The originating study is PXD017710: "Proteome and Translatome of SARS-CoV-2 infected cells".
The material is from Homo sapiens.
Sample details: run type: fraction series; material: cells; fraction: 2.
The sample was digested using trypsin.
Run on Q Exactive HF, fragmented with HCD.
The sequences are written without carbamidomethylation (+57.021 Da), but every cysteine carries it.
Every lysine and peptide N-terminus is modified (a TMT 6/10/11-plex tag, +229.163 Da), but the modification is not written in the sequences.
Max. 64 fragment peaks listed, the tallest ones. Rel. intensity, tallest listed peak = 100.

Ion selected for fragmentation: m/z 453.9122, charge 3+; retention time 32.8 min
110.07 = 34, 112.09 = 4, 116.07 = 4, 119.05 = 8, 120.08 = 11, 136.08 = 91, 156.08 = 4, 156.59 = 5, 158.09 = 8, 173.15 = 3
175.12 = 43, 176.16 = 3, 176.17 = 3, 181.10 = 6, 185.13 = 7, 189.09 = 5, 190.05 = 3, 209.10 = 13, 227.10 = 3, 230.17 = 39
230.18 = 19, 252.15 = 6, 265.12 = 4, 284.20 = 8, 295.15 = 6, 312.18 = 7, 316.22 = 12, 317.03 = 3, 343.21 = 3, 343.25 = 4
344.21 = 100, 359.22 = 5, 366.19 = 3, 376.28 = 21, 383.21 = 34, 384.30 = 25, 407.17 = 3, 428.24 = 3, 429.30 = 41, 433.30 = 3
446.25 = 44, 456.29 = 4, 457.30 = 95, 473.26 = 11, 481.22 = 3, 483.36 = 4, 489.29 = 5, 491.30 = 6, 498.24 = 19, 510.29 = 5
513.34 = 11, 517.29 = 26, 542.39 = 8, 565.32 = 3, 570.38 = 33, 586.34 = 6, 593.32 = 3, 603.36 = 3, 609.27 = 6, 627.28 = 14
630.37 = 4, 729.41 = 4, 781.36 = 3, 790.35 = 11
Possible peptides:
1. NLLYEDAHR: 0.99
PTMs: only the fixed ones
Formula: C57[13C]4H95N16[15N]O18
Precursor mass error: +0.2 ppm
Share of listed intensity explained: 67%
Bond coverage: 8 of 8
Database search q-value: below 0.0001
Protein: Rho guanine nucleotide exchange factor 10-like protein (ARHGEF10L, Q9HCE6)
Position in protein: 149-157
Organism: Homo sapiens
What each peak is: H immonium (110.07), R-NH3 immonium (112.09), Y immonium (136.08), y2++ (156.59), y1-NH3 (158.09), y1 (175.12), int. AH (209.10), tag ion (230.17), y2-NH3 (295.15), y2 (312.18), a1 (316.22), b1 (344.21), y3-NH3 (366.19), y3 (383.21), a2 (429.30), b2 (457.30), y4-NH3 (481.22), y4 (498.24), a3 (542.39), b3 (570.38), y5-H2O (609.27), y5 (627.28), y6 (790.35)